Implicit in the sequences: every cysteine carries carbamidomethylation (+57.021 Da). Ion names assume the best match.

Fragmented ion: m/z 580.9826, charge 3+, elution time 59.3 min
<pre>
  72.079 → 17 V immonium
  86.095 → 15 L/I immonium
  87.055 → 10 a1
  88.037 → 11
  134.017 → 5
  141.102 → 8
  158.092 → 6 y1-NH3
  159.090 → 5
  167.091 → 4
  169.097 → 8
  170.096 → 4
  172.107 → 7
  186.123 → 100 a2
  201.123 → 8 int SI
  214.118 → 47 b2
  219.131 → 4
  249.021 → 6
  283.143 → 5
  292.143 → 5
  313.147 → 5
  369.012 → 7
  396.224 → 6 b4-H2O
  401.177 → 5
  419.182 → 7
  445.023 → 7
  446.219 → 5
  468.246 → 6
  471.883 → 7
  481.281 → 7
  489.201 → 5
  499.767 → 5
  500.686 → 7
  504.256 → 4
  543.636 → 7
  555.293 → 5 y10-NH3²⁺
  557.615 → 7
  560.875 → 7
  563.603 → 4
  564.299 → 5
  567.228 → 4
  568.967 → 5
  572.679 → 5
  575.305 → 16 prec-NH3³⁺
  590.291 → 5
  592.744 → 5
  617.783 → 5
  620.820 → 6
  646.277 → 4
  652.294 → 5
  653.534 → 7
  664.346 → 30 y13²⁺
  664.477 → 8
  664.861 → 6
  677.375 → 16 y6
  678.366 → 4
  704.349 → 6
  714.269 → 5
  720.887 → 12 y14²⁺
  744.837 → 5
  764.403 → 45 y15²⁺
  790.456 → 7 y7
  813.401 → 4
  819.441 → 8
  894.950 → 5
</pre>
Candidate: NVSISGGQAHLGGQIFR
Confidence: 0.90
Competing matches: none close
Chemical formula: C75H121N25O23 | Monoisotopic mass: 1739.9067 Da | Error: +11.0 ppm | Matched intensity: 54% | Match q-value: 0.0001 | Protein match: Alanine--glyoxylate aminotransferase family protein (agxT, I3R8X2) | Position in protein: 330-346

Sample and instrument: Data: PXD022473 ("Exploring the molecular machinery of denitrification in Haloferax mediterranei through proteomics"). Sample: Haloferax mediterranei ATCC 33500. The sample was digested using trypsin. Fragmented using CID.